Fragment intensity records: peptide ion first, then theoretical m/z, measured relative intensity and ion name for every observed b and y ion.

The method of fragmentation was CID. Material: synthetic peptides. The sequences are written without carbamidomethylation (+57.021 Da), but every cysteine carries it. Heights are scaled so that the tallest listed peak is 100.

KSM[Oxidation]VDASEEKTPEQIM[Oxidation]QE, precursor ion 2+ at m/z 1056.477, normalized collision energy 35
picco 363.170: 1 "b3"
picco 423.154: 10 "y3"
picco 462.238: 3 "b4"
picco 497.213: 1 "b9++"
picco 536.238: 3 "y4"
picco 560.271: 2 "y9++"
picco 561.261: 1 "b10++"
picco 577.265: 17 "b5"
picco 648.302: 7 "b6"
picco 660.311: 2 "b12++"
picco 664.297: 4 "y5"
picco 689.314: 10 "y11++"
picco 732.830: 1 "y12++"
picco 735.334: 5 "b7"
picco 768.348: 1 "y13++"
picco 788.862: 1 "b14++"
picco 793.340: 2 "y6"
picco 825.862: 1 "y14++"
picco 845.404: 11 "b15++"
picco 864.377: 16 "b8"
picco 875.396: 1 "y15++"
picco 890.392: 69 "y7"
picco 918.921: 15 "b16++"
picco 948.914: 3 "y16++"
picco 982.951: 46 "b17++"
picco 991.440: 34 "y8"
picco 992.430: 100 "y17++"
picco 993.419: 22 "b9"
picco 1119.535: 17 "y9"
picco 1121.514: 26 "b10"
picco 1222.562: 24 "b11"
picco 1248.578: 14 "y10"
picco 1319.615: 4 "b12"
picco 1377.620: 4 "y11"
picco 1448.657: 13 "b13"
picco 1464.652: 11 "y12"
picco 1535.689: 28 "y13"
picco 1576.716: 8 "b14"
picco 1650.716: 7 "y14"
picco 1689.800: 15 "b15"
picco 1749.785: 2 "y15"
picco 1836.835: 1 "b16"
picco 1896.820: 1 "y16"
picco 1983.852: 1 "y17"

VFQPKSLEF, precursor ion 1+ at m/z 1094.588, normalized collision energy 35
picco 375.203: 2 "b3"
picco 408.213: 2 "y3"
picco 472.255: 1 "b4"
picco 495.245: 1 "y4"
picco 600.350: 2 "b5"
picco 623.340: 3 "y5"
picco 687.382: 9 "b6"
picco 720.393: 100 "y6"
picco 800.466: 32 "b7"
picco 848.451: 4 "y7"
picco 929.509: 47 "b8"
picco 995.520: 2 "y8"

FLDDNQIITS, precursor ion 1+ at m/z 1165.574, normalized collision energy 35
picco 376.187: 2 "b3"
picco 433.266: 1 "y4"
picco 491.214: 5 "b4"
picco 561.324: 2 "y5"
picco 605.257: 7 "b5"
picco 675.367: 2 "y6"
picco 733.315: 27 "b6"
picco 790.394: 1 "y7"
picco 846.399: 82 "b7"
picco 905.421: 3 "y8"
picco 959.483: 100 "b8"
picco 1018.505: 1 "y9"
picco 1060.531: 71 "b9"